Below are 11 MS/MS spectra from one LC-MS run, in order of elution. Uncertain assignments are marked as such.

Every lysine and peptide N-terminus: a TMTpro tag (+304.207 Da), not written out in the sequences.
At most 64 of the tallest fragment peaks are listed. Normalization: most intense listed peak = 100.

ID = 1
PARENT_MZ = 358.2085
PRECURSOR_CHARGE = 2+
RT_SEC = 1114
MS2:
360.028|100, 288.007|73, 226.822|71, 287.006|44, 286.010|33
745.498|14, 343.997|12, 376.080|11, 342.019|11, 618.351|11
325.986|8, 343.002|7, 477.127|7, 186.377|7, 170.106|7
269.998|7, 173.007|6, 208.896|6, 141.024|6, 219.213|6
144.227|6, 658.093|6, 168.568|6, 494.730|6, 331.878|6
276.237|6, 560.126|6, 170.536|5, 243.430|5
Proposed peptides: no peptide assigned

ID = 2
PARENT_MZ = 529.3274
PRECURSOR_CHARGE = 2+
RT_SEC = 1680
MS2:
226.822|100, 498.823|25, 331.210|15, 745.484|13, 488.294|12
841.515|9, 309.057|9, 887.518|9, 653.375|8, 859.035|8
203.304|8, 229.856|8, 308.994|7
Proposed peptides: unknown

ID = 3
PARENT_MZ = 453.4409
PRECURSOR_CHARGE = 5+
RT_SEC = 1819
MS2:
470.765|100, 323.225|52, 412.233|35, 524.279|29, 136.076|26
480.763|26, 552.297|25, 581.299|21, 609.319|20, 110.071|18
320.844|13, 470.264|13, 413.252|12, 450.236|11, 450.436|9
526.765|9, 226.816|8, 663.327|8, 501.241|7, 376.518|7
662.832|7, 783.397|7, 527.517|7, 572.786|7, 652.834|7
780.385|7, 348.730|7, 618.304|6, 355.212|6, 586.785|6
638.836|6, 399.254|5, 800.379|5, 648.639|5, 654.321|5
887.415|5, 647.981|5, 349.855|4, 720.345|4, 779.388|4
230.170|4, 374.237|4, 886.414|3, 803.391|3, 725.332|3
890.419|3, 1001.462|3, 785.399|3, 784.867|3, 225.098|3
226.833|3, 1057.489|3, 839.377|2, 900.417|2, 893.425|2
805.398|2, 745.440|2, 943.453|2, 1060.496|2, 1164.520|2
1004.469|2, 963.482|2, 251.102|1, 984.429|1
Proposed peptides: unknown

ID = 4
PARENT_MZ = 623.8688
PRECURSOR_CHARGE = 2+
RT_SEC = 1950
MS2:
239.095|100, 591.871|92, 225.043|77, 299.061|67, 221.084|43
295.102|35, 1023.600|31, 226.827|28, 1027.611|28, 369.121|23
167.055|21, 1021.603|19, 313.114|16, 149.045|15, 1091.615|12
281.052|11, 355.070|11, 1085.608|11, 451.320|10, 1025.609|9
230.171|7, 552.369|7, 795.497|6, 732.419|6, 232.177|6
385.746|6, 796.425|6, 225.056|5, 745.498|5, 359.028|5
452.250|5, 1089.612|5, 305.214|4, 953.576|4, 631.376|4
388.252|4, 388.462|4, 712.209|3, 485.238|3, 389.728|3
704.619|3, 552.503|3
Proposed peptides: no reliable match

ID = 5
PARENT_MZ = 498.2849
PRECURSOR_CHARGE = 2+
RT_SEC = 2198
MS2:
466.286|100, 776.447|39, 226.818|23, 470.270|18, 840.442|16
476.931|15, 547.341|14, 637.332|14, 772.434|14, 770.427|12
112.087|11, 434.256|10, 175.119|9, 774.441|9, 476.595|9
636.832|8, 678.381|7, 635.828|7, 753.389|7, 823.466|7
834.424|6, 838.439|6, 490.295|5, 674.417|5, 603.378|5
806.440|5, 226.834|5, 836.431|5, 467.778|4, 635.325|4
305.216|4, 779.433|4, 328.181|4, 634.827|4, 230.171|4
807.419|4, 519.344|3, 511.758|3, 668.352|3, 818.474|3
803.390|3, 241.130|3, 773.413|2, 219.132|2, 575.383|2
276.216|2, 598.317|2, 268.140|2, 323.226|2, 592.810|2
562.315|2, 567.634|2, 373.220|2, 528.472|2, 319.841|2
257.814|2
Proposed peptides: unassigned

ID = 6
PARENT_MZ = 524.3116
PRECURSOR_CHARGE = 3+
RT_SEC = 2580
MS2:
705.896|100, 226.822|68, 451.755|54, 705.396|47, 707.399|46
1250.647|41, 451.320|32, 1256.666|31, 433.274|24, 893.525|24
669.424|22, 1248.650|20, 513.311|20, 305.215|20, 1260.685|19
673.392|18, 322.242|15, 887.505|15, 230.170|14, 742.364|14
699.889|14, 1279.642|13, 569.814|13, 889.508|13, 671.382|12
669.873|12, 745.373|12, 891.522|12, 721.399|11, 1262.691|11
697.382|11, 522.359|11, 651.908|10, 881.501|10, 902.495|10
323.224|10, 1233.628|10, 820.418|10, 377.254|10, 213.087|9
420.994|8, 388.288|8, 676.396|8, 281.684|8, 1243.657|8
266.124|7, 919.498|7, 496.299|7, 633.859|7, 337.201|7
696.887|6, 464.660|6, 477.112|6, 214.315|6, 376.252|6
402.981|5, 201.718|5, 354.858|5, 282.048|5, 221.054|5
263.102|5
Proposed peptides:
1. TRQPDFAK | fair, 75%
What each peak is:
451.320  y_1
522.359  y_2
669.424  y_3
881.501  y_5
281.684  b_2^2+
902.495  b_5
451.755  b_5^2+
673.392  b_3-NH3
337.201  b_3-NH3^2+
305.215  intact tag

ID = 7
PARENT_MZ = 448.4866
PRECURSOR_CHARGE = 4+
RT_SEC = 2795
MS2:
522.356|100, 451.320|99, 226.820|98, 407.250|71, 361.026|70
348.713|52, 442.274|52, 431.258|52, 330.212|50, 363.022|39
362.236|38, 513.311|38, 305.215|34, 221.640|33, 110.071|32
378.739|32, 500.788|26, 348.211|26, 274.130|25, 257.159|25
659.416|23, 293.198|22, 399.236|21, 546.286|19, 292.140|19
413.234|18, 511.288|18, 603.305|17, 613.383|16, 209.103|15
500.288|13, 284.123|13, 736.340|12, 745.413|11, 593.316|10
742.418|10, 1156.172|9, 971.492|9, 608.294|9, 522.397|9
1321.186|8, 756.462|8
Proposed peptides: none found

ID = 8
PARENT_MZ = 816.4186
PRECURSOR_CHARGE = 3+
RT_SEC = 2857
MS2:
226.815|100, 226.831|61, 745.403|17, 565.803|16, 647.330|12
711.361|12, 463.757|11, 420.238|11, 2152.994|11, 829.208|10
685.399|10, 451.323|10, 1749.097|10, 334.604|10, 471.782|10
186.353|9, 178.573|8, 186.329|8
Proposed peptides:
1. NPSVHSFGYQQSDTSGK | good, 90%
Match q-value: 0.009
What each peak is:
451.323  y_1
420.238  b_5^2+
463.757  b_6^2+
565.803  b_8^2+
647.330  b_9^2+
711.361  b_10^2+

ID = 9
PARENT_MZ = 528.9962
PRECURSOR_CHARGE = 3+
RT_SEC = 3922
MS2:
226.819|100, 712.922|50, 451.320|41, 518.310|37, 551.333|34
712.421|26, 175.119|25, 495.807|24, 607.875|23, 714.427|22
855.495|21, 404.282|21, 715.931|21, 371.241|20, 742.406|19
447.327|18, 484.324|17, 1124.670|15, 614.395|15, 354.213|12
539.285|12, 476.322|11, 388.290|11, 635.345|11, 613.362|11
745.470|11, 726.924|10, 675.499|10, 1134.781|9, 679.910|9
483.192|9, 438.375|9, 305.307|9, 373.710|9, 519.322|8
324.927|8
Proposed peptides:
1. RGLVIEEIPVR | firm, 99%
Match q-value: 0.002
What each peak is:
175.119  y_1
371.241  y_3
484.324  y_4
613.362  y_5
742.406  y_6
855.495  y_7
1124.670  y_10
551.333  b_7^2+
607.875  b_8^2+
354.213  y_3-NH3
614.395  b_3-NH3

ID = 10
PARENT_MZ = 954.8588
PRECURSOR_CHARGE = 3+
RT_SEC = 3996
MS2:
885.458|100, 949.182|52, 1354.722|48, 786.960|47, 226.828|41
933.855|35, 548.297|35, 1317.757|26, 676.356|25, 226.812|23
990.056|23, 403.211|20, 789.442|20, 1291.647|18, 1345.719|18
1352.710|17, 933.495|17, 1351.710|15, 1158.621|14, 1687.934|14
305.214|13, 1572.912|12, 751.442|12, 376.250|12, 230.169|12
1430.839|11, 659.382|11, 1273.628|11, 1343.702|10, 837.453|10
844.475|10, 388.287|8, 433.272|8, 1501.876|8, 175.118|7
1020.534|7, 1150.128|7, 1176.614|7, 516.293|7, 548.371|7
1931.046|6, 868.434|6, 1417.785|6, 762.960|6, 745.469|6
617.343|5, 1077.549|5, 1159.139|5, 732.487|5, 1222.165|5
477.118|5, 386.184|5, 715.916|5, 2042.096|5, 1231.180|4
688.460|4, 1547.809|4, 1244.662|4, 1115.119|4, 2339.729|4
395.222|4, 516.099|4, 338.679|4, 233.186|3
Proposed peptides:
1. NQEISVALVGYTNAGKSSLM(+15.99)R | tentative, 40%
What each peak is:
175.118  y_1
1547.809  y_11
1158.621  y_19^2+
676.356  b_3
789.442  b_4
949.182  p-NH3^3+
305.214  intact tag

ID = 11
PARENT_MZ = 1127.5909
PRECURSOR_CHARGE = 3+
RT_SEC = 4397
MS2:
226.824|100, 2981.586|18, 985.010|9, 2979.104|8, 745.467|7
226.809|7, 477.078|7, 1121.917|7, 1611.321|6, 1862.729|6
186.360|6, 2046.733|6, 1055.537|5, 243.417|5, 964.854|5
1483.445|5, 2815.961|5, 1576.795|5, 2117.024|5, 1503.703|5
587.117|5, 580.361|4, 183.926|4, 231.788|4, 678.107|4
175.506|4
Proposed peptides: unknown

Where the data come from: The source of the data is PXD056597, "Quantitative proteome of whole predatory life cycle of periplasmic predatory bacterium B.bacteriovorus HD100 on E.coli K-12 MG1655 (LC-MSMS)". organism=Bdellovibrio bacteriovorus HD100. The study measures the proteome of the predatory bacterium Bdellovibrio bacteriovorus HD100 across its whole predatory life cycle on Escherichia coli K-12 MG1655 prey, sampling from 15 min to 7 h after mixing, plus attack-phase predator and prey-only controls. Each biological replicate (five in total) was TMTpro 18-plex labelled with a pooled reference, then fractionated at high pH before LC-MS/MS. Experimental condition: strain: HD100 and K-12 MG1655; material: cell pellet; genotype: wild type; medium: Ca/HEPES buffer. Peptides were produced with trypsin as the protease. Spectra were acquired on Orbitrap Fusion Lumos.